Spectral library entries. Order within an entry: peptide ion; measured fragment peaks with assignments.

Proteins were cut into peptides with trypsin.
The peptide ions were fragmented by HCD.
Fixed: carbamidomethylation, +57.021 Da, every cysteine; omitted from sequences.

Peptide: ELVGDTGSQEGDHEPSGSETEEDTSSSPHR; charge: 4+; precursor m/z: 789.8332
157.097: 61 = int(VG) | 159.076: 36 = int(TG) | 163.060: 52 | 168.065: 64 | 170.117: 33 | 171.076: 31 = int(TS-H2O)
175.118: 236 = y1+ | 185.092: 46 = int(PS) | 186.076: 51 | 189.087: 57 = int(TS) | 197.128: 202 | 199.071: 46 = int(DT-H2O)
203.102: 55 = int(ET-CO) | 204.086: 159 | 213.087: 40 = int(ET-H2O) | 215.139: 999 = a2+ | 216.097: 38 = int(SQ) | 217.081: 76 = int(DT)
225.123: 157 = b2-H2O+ | 228.097: 49 | 231.097: 72 = int(ET) | 235.119: 51 = int(PH) | 241.082: 39 = int(EE-H2O) | 243.133: 681 = b2+
256.092: 45 = int(GDT-H2O) | 259.093: 29 = int(EE) | 267.108: 29 = int(HE) | 272.123: 160 = int(VGD) | 274.103: 44 = int(GDT) | 295.150: 35 = y2-NH3+
296.196: 115 | 324.191: 191 = b3-H2O+ | 342.201: 109 = b3+ | 366.138: 53 | 373.171: 36 = int(VGDT) | 381.213: 60 = b4-H2O+
392.203: 63 = y3-NH3+ | 409.230: 233 = y3+ | 439.155: 56 = int(EGDH) | 496.266: 129 = y4+ | 499.217: 37 = y9-H2O++ | 508.224: 37 = y9++
514.252: 30 = b5+ | 548.290: 38 | 568.198: 41 | 583.293: 243 = y5+ | 597.286: 104 = b6-H2O+ | 615.298: 31 = b6+
623.270: 32 = y11++ | 670.325: 366 = y6+ | 700.278: 34 | 704.787: 40 | 705.035: 34 | 714.293: 48 = y20+++
729.300: 305 = y28++++ | 729.550: 406 = y28++++ M+1 | 736.168: 32 | 771.372: 314 = y7+ | 776.573: 31 | 780.823: 139
781.076: 235 | 781.326: 179 | 785.327: 198 = parent-H2O++++ | 785.579: 378 = parent-NH3++++ | 785.829: 231 = parent-NH3++++ M+1 | 794.308: 29
799.994: 44 = y22+++ | 812.318: 29 | 829.002: 36 = y23+++ | 848.009: 267 = y24+++ | 851.859: 100 = y16++ | 876.025: 35
881.692: 277 = y25+++ | 886.399: 313 = y8+ | 914.362: 33 | 920.032: 111 = y26+++ | 927.367: 41 | 933.039: 58
939.042: 676 = y27+++ | 941.365: 57 | 950.370: 32 | 956.388: 47 = b19++ | 966.384: 34 | 972.063: 256 = y28+++
972.399: 500 = y28+++ M+1 | 984.361: 34 | 997.432: 55 = y9-H2O+ | 1015.440: 268 = y9+ | 1070.935: 36 = y20++ | 1113.399: 66
1126.462: 59 | 1135.961: 57 = b22++ | 1144.484: 140 = y10+ | 1212.475: 30 | 1243.498: 29 | 1245.531: 102 = y11+
1272.015: 42 | 1518.639: 35 = y14+ | 1685.682: 29 = y16-NH3+ | 1702.723: 62 = y16+
Estimated confidence: 99%

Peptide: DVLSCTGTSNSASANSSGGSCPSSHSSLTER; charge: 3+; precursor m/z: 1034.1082
163.060: 396 | 163.069: 19 | 168.065: 327 | 175.119: 60 = y1+ | 186.076: 192 | 187.107: 99 = a2+
199.181: 39 | 204.086: 999 | 215.102: 94 = b2+ | 227.176: 17 | 274.091: 21 | 276.166: 36
325.113: 46 | 328.187: 53 = b3+ | 366.139: 302 | 389.250: 40 | 405.207: 16 = y3+ | 407.165: 16
415.218: 21 = b4+ | 487.220: 19 | 512.197: 15 | 528.191: 71 | 550.771: 19 = y10++ | 557.244: 14 = b5-H2O+
566.294: 14 | 605.327: 14 = y5+ | 648.348: 19 | 656.320: 20 | 656.653: 33 | 659.295: 19
685.378: 13 | 690.248: 29 | 692.357: 25 = y6+ | 705.367: 61 | 710.335: 38 | 764.357: 14
764.685: 25 | 769.348: 20 | 772.382: 15 | 772.882: 26 | 780.892: 97 | 818.367: 15 = y16++
822.405: 15 | 829.415: 18 = y7+ | 852.298: 18 | 873.427: 26 | 875.375: 15 = y17++ | 882.432: 656
882.542: 19 | 890.368: 15 | 891.433: 48 | 911.393: 15 | 925.049: 20 = y28+++ | 954.415: 39 = y19++
962.748: 21 = y29+++ | 963.964: 25 | 978.466: 91 | 983.971: 103 | 990.436: 14 | 1014.347: 14
1026.206: 17 | 1028.441: 97 = parent-NH3+++ | 1030.954: 16 | 1035.796: 45 | 1064.997: 109 | 1090.474: 35 = y22++
1096.488: 17 | 1100.526: 57 = y10+ | 1106.528: 21 | 1128.626: 45 | 1133.992: 28 = y23++ | 1146.024: 75
1168.203: 22 | 1185.009: 21 | 1204.506: 22 = y25-NH3++ | 1213.020: 54 = y25++ | 1227.051: 77 | 1255.031: 17 = y26-NH3++
1263.547: 30 = y26++ | 1264.045: 59 = y26++ M+1 | 1308.078: 84 | 1334.612: 38 | 1343.567: 30 = y27++ | 1360.562: 19
1379.564: 18 | 1387.071: 45 = y28++ | 1389.102: 55 | 1441.106: 17 | 1461.633: 22 = y14+ | 1477.762: 19
1537.682: 23 | 1543.762: 23 | 1549.692: 16 | 1560.779: 100 | 1635.719: 15 = y16+ | 1636.713: 20 = y16+ M+1
1643.815: 15 | 1745.833: 20 | 1750.750: 14 | 1763.856: 246
Estimated confidence: 98%

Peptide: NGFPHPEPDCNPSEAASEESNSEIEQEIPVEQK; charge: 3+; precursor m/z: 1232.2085
157.097: 21 = int(PS-CO) | 163.059: 32 | 167.033: 37 | 167.081: 24 = int(PS-H2O) | 168.065: 484 | 169.133: 67 = int(PV-CO)
172.073: 21 = b2+ | 175.118: 20 | 179.033: 24 | 185.092: 25 = int(PS) | 186.075: 290 | 197.044: 37
197.128: 51 = int(PV) | 199.071: 19 = int(SE-H2O) | 202.081: 19 = int(SN) | 204.086: 999 | 207.123: 41 = int(PH-CO) | 212.102: 22 = int(NP)
213.086: 18 = int(PD) | 217.081: 36 = int(SE) | 235.118: 55 = int(PH) | 240.097: 41 = int(EQ-H2O) | 257.159: 30 = y2-H2O+ | 258.108: 37 = int(EQ)
258.144: 64 = y2-NH3+ | 274.091: 266 | 275.170: 73 = y2+ | 292.102: 98 | 296.123: 25 | 319.139: 37 = b3+
326.170: 65 = int(PVE) | 346.123: 18 = int(SEE) | 366.138: 641 | 369.140: 24 | 369.175: 23 | 371.191: 20 = int(IEQ)
385.170: 29 = int(PSEA) | 386.202: 94 = y3-H2O+ | 404.213: 91 = y3+ | 407.164: 20 | 454.228: 54 = int(PVEQ) | 487.159: 29 = int(PDCN)
503.283: 27 = y4+ | 512.198: 47 | 528.191: 45 | 553.254: 42 = b5+ | 582.323: 22 = y5-H2O+ | 583.307: 30 = y5-NH3+
600.333: 891 = y5+ | 657.232: 93 | 713.253: 32 = int(PEPDCN) | 713.416: 100 = y6+ | 779.342: 45 = b7+ | 780.807: 26 = b14-H2O++
825.334: 24 = b15++ | 842.459: 33 = y7+ | 860.850: 21 = b16++ | 947.368: 23 | 970.513: 41 = y8+ | 991.421: 31 = b9+
1099.559: 90 = y9+ | 1151.448: 26 = b10+ | 1177.465: 18 = b22++ | 1178.481: 20 | 1212.664: 39 | 1213.642: 21
1226.201: 24 = parent-H2O+++ | 1226.537: 70 = parent-NH3+++ | 1241.991: 22 = b23++ | 1242.470: 27 | 1248.469: 20 = b11-NH3+ | 1265.495: 111 = b11+
1290.024: 22 = b24-NH3++ | 1298.523: 46 = b24++ | 1341.690: 30 = y11+ | 1362.556: 19 = b12+ | 1363.556: 40 | 1412.649: 25
1428.709: 23 = y12+ | 1449.594: 22 = b13+ | 1483.597: 23 | 1491.583: 43 = b27++ | 1539.621: 31 = b28-NH3++ | 1542.772: 26 = y13+
1548.138: 209 = b28++ | 1572.752: 26 | 1573.227: 20 | 1578.627: 44 = b14+ | 1629.790: 39 = y14+ | 1646.200: 20 = b30++
1649.661: 46 = b15+ | 1695.768: 25 | 1720.694: 55 = b16+ | 1758.822: 23 = y15+ | 1774.723: 19 = b32++ | 1775.254: 21
1807.729: 18 = b17+ | 1832.817: 18 | 1833.825: 28 | 1974.914: 23 = y17+
Estimated confidence: 99%

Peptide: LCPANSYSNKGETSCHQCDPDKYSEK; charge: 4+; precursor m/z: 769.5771
152.056: 86 | 157.133: 104 | 168.065: 14 | 168.102: 27 | 169.097: 108 = int(PA) | 174.087: 17 = int(NS-CO)
186.076: 25 | 186.086: 17 = int(AN) | 202.082: 26 = int(NS) | 204.086: 70 | 212.073: 25 | 213.086: 23 = int(DP)
223.107: 23 | 226.118: 39 | 230.112: 13 | 240.068: 12 | 246.126: 167 = a2+ | 257.095: 165
258.144: 29 = y2-H2O+ | 266.127: 12 | 273.118: 15 = int(ANS) | 274.092: 19 | 274.121: 648 = b2+ | 276.118: 12
276.155: 20 = y2+ | 283.139: 76 = int(PAN) | 341.181: 30 = int(PDK) | 363.185: 71 = y3+ | 370.171: 41 = int(PANS) | 386.112: 14
433.716: 21 = y7++ | 486.234: 15 | 504.246: 18 = int(PDKY) | 505.242: 18 | 515.227: 16 | 526.248: 62 = y4+
541.182: 15 = int(HQCD) | 591.273: 18 = int(PDKYS) | 636.329: 13 = y5-H2O+ | 654.341: 40 = y5+ | 697.044: 15 | 701.294: 130 = y24++++
701.545: 109 = y24++++ M+1 | 703.795: 15 = y11++ | 720.317: 20 = int(PDKYSE) | 732.378: 23 | 733.048: 14 | 737.048: 17
737.295: 20 = b19+++ | 741.305: 38 = y25++++ | 741.554: 75 = y25++++ M+1 | 741.800: 73 = y25++++ M+2 | 764.836: 63 | 765.080: 28 = parent-H2O++++
765.822: 34 | 766.568: 17 | 767.321: 15 | 784.300: 13 | 788.249: 12 | 834.412: 14
837.339: 14 | 840.687: 19 = y21+++ | 841.352: 21 | 848.416: 19 = y7-H2O+ | 866.422: 146 = y7+ | 873.023: 20
878.354: 18 | 878.695: 44 = y22+++ | 892.366: 22 | 902.376: 38 = y23+++ | 905.053: 22 = b23+++ | 920.741: 15
923.379: 15 | 928.720: 65 | 934.726: 999 = y24+++ | 934.974: 24 | 960.866: 17 | 968.877: 67
970.887: 60 = y16++ | 988.073: 15 = y25+++ | 989.068: 15 | 1027.574: 17 | 1035.439: 17 | 1048.463: 15
1074.928: 19 | 1075.349: 19 | 1092.455: 25 | 1135.479: 29 = y19++ | 1139.462: 13 | 1141.483: 34 = y9+
1168.307: 28 | 1212.497: 14 | 1217.510: 28 | 1252.491: 14 = y10-NH3+ | 1260.519: 15 = y21++ | 1269.540: 19 = y10+
1317.535: 28 = y22++ | 1353.559: 19 | 1360.049: 13 | 1754.699: 16 = y14+
Estimated confidence: 99%